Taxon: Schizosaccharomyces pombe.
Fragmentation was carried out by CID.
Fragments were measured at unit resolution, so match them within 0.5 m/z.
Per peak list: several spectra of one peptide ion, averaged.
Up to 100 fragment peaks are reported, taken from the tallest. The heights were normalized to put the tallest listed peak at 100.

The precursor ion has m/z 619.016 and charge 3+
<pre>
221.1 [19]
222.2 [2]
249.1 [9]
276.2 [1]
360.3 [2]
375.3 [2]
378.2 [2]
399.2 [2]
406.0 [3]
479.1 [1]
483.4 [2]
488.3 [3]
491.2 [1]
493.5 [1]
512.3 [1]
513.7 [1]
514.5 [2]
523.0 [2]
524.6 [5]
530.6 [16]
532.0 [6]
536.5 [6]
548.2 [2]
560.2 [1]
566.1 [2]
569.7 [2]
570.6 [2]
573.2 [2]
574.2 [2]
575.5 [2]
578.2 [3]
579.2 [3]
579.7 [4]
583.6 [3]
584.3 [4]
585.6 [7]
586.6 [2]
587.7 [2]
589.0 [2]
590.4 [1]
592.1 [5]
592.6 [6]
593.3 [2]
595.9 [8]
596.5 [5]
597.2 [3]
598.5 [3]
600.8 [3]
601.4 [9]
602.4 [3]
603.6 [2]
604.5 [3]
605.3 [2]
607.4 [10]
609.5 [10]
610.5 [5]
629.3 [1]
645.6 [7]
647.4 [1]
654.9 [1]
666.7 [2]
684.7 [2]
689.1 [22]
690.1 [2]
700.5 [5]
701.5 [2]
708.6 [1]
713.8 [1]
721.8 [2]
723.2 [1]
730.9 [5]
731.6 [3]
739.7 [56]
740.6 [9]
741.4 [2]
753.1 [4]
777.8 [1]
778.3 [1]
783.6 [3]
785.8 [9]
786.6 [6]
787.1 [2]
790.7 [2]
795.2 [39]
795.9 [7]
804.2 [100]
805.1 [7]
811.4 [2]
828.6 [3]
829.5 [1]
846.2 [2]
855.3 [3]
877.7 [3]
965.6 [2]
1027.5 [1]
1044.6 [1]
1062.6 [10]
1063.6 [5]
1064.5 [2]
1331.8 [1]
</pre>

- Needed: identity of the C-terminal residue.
  Lysine, K.

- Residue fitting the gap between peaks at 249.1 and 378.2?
  The match is glutamate (E): gap 129.1, residue mass 129.0.

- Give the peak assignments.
  - y4, 488.3
- y5, 601.4
- y6, 700.5
- y7, 828.6
- y9, 1062.6
- y9++, 532.0
- y10++, 595.9
- y11++, 645.6
- y12++, 689.1
- y13++, 739.7
- y14++, 804.2
- y15++, 877.7
- b2, 249.1
- b3, 378.2
- b5, 566.1
- b10++, 578.2
- b14++, 790.7
- y14-H2O++, 795.2
- a2, 221.1
- y5 iso1, 602.4
- y6 iso1, 701.5
- y7 iso1, 829.5
- y9 iso1, 1063.6

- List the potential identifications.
  TFETSVKPHQVLLVEK, very strong

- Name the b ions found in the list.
  b2, b3, b5, b10 and b14.

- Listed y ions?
  y4, y5, y6, y7, y9, y10, y11, y12, y13, y14 and y15.

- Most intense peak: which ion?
  m/z 804.2 corresponds to y14++, i.e. the last 14 residues (ETSVKPHQVLLVEK), charge 2+.